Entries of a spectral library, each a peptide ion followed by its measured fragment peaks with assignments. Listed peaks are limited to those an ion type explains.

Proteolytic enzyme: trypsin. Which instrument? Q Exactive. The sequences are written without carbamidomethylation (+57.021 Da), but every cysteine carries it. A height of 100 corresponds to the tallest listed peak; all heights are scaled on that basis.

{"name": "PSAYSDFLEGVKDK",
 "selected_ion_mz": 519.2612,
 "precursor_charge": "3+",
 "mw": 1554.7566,
 "mass": [120.081, 129.103, 130.087, 136.076, 147.113, 157.098, 167.082, 185.092, 207.113, 215.139, 235.109, 243.135, 251.104, 256.130, 262.140, 322.140, 366.131, 372.225, 390.236, 391.197, 400.220, 419.192, 489.305, 506.226, 546.326, 603.240, 621.252, 657.358, 675.368, 740.326, 750.310, 768.321, 788.452, 935.520, 1050.543, 1137.585],
 "height": [100.0, 60.2, 10.8, 41.6, 10.4, 10.8, 7.9, 6.6, 6.1, 6.0, 4.8, 3.9, 4.1, 8.7, 13.5, 3.1, 4.4, 6.4, 21.7, 7.8, 7.4, 6.1, 5.0, 3.9, 39.2, 11.1, 45.3, 31.4, 42.5, 8.4, 3.9, 12.6, 20.8, 7.2, 7.3, 20.9],
 "ann": ["imm. F", "y1-18", "y1-17", "imm. Y", "y1", "a2", "b2-18", "b2", "int(AY-28)", "int(LE-28)", "int(AY)", "int(LE)", "int(YS)", "b3", "y2", "int(SAY)", "int(YSD)", "y3-18", "y3", "a4", "int(GVKD)", "b4", "y4", "b5", "y5", "b6-18", "b6", "y6-18", "y6", "a7", "b7-18", "b7", "y7", "y8", "y9", "y10"]}
Estimated confidence: 0.99